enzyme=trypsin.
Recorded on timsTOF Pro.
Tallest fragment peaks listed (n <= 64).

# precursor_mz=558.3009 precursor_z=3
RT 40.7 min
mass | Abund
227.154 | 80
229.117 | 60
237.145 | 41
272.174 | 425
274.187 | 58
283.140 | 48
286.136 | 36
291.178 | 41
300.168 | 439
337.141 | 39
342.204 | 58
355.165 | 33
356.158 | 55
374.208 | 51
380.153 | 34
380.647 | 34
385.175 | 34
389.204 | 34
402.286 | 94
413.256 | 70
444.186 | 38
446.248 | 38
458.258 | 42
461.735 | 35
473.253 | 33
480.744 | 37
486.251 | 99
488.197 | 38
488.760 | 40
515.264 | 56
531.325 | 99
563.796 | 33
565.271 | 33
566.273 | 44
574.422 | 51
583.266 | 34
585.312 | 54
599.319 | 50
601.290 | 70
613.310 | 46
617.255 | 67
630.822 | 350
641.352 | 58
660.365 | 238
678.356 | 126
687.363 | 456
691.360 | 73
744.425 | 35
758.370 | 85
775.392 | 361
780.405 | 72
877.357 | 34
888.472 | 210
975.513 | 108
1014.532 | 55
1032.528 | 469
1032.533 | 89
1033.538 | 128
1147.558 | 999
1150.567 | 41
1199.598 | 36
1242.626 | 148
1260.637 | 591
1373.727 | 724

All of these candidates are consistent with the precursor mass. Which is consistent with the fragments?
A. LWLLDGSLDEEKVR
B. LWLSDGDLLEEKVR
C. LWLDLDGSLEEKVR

Answer: A

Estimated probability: 99%
Assignments: 1147.558: y10, 1373.727: y12, 1260.637: y11, 687.363: y12^2+, 300.168: b2, 272.174: a2, 775.392: y6, 630.822: y11^2+, 660.365: y5, 888.472: y7, 1242.626: y11-H2O, 678.356: y12-H2O^2+, 975.513: y8, 531.325: y4, 402.286: y3, 1032.533: y9, 758.370: y6-NH3, 691.360: b12-H2O^2+, 780.405: y13^2+, 413.256: b3, 229.117: int(LD), 342.204: int(LLD), 274.187: y2, 1014.532: y9-H2O, 565.271: y10-H2O^2+